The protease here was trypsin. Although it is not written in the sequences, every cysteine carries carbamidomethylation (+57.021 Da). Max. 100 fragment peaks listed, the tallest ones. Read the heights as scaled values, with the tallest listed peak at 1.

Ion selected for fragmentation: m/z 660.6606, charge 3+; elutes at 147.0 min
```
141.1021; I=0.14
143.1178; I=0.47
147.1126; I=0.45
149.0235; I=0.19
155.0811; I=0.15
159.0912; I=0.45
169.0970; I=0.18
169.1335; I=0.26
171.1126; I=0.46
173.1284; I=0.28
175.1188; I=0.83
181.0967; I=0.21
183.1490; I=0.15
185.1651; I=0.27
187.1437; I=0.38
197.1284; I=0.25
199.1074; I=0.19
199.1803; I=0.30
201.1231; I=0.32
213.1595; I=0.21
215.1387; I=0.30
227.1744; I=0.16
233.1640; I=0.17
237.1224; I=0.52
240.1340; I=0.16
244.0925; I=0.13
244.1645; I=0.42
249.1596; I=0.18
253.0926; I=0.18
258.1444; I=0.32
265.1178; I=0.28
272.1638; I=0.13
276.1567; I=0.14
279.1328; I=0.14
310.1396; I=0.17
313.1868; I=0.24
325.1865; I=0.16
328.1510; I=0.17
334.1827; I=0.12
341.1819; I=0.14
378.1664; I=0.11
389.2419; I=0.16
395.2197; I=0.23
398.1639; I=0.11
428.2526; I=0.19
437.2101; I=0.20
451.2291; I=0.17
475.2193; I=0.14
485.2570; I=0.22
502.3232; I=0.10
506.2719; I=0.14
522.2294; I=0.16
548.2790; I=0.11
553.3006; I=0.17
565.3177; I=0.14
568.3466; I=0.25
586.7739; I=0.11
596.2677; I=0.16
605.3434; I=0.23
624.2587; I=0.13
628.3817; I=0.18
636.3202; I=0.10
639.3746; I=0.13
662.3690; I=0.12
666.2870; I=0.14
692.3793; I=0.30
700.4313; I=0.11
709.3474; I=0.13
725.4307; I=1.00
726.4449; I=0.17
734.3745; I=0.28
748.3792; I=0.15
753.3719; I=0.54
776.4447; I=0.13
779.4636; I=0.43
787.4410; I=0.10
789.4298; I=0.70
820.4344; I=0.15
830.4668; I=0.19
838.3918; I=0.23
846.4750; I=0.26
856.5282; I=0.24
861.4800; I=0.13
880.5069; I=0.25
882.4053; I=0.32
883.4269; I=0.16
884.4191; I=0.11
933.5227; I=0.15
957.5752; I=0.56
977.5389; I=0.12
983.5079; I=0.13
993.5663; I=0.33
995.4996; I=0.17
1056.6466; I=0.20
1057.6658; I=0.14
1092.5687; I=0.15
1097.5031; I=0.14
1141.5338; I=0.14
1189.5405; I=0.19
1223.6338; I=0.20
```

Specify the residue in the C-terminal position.
R (arginine).

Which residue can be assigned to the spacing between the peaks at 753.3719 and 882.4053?
The interval measures 129.0334 and matches glutamate (E), residue mass 129.0426.

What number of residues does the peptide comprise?
Peptide length = 16 residues.

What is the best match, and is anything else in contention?
TLHDELEFIEGMKFDR (90%)

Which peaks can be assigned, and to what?
175.12: y1 | 437.21: y3 | 565.32: y4 | 753.37: y6 | 882.41: y7 | 995.50: y8 | 636.32: y10²⁺ | 883.43: y14²⁺ | 215.14: b2 | 596.27: b5 | 709.35: b6 | 838.39: b7 | 548.28: y4-NH3 | 748.38: y12-H2O²⁺ | 197.13: b2-H2O | 334.18: b3-H2O | 187.14: a2